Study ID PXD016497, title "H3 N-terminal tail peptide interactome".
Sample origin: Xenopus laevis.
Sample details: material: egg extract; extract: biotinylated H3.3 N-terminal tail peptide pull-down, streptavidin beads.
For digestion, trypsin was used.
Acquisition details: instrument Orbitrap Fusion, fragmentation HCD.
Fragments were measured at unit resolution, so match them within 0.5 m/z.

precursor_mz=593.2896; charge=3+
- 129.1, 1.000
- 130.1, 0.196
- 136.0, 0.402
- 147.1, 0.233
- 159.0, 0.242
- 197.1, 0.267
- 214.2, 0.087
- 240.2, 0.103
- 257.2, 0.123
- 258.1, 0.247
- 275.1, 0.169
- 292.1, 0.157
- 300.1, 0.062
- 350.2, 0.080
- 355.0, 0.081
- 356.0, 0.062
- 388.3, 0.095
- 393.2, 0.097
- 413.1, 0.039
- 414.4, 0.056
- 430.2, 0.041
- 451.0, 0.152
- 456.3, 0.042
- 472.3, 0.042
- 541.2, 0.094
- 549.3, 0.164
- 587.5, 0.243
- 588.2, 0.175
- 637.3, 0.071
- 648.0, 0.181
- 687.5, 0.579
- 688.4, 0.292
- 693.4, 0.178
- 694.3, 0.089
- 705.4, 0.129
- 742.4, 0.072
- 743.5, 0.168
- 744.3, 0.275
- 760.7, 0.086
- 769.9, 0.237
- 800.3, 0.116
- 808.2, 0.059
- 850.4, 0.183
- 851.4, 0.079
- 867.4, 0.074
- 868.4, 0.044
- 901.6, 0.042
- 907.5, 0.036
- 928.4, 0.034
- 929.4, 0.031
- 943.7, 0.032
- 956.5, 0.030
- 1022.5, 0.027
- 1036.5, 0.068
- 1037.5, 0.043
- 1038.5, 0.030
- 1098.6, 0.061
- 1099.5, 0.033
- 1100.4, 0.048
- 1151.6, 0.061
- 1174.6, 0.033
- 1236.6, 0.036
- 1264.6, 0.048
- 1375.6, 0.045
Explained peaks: y1 +K = 147.1 | y2 +Q = 275.1 | y3 +L = 388.3 | y7 = 850.4 | y8 +W = 1036.5 | y11++ +PDH = 693.4 | y12++ +T = 744.3 | b2 +YK = 292.1 | b3 +T = 393.2 | b3++ = 197.1 | b6 +PDH = 742.4 | b7 +W = 928.4 | y1-H2O = 129.1 | y2-H2O = 257.2 | y2-NH3 = 258.1 | b4-H2O = 472.3 | b12-H2O++ = 743.5 | y6 or b11-NH3++ = 687.5 | imm Y = 136.0 | imm W = 159.0 | y7 isotope = 851.4 | y8 isotope = 1037.5
Shortlist:
* YKTPDHWYPSDLQK (99%)
Modified residues: none | Elemental formula: C83H116N20O24 | Error: -0.1 ppm | Cleavages seen: 7 of 13 | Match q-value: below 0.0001